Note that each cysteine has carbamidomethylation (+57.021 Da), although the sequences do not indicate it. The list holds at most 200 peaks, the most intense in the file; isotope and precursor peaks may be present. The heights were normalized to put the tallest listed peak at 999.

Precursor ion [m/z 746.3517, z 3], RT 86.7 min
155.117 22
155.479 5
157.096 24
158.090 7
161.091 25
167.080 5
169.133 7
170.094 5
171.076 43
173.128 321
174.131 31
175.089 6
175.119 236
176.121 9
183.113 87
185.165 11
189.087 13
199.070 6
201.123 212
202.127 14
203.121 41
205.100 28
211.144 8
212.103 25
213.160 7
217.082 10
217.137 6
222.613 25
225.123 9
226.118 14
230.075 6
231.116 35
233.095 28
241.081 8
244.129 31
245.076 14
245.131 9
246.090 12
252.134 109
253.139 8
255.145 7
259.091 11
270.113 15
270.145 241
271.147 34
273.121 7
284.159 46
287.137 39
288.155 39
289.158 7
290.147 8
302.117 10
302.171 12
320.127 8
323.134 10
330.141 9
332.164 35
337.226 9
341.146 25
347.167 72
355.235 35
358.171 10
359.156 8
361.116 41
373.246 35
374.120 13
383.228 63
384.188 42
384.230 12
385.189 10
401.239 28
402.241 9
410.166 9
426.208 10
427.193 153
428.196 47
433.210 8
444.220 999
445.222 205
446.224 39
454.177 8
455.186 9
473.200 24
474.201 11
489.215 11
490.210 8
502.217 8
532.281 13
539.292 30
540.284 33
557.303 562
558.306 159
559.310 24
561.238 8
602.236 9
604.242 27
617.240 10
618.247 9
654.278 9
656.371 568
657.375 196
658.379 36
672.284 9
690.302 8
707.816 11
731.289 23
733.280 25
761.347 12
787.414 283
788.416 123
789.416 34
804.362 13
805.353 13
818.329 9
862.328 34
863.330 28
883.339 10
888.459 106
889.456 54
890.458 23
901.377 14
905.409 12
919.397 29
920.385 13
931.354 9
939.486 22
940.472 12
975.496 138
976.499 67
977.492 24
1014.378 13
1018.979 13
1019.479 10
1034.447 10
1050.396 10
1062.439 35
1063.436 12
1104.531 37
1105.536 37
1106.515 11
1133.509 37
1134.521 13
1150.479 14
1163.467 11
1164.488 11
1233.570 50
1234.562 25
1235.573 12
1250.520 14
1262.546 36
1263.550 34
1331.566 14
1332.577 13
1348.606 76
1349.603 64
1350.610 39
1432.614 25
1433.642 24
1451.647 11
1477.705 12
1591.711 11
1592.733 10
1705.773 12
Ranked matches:
#1 VTSIMNDKDEESTMVLPGDR (almost certain, 99%)
Modifications: none | Formula: C91H153N25O36S2 | Precursor mass error: -0.8 ppm | Measured neutral mass: 2236.033 Da | Order not shown by the fragments: V1-T2
Annotated peaks:
175.119: y1
290.147: y2
347.167: y3
444.220: y4
222.613: y4(2+)
557.303: y5
656.371: y6
787.414: y7
888.459: y8
975.496: y9
1104.531: y10
1233.570: y11
1348.606: y12
1591.711: y14
1705.773: y15
1018.979: y18(2+)
201.123: b2
288.155: b3
401.239: b4
532.281: b5
761.347: b7
1133.509: b10
1262.546: b11
158.090: y1-17
273.121: y2-17
330.141: y3-17
426.208: y4-18
427.193: y4-17
539.292: y5-18
540.284: y5-17
183.113: b2-18
270.145: b3-18
383.228: b4-18
1331.566: b12-18
1432.614: b13-18
173.128: a2
373.246: a4
1234.562: a11
161.091: internal-TS-28
171.076: internal-TS-18
185.165: internal-VL-28
189.087: internal-TS
199.070: internal-ES-18
203.121: internal-MV-28
205.100: internal-TM-28
211.144: internal-LP
213.160: internal-VL
217.082: internal-ES
217.137: internal-IM-28
230.075: internal-ND
231.116: internal-MV
233.095: internal-TM
241.081: internal-EE-18
244.129: internal-DK
245.076: internal-DE
245.131: internal-IM
246.090: internal-MN
259.091: internal-EE
284.159: internal-TSI-18
302.117: internal-STM-18
302.171: internal-TSI
320.127: internal-STM
332.164: internal-SIM
358.171: internal-NDK
359.156: internal-DKD
361.116: internal-MND
374.120: internal-DEE
433.210: internal-TSIM
473.200: internal-NDKD
474.201: internal-IMND
489.215: internal-MNDK
502.217: internal-KDEE
174.131: a2 isotope
176.121: y1 isotope
202.127: b2 isotope
271.147: b3-18 isotope
289.158: b3 isotope
384.230: b4-18 isotope
402.241: b4 isotope
428.196: y4-17 isotope
445.222: y4 isotope
446.224: y4 2nd isotope
558.306: y5 isotope
559.310: y5 2nd isotope
657.375: y6 isotope
658.379: y6 2nd isotope
788.416: y7 isotope
789.416: y7 2nd isotope
889.456: y8 isotope
890.458: y8 2nd isotope
976.499: y9 isotope
1019.479: y18(2+) isotope
1105.536: y10 isotope
1134.521: b10 isotope
1235.573: a11 isotope
1263.550: b11 isotope
1332.577: b12-18 isotope
1349.603: y12 isotope
1350.610: y12 2nd isotope

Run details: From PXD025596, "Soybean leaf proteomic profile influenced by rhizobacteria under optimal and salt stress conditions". Source species: Glycine max. Experimental condition: material: leaf; setting: growth chamber, vermiculite; time: 28 days after planting. The proteins were cleaved with trypsin. Measurements were performed with Q Exactive HF as the instrument.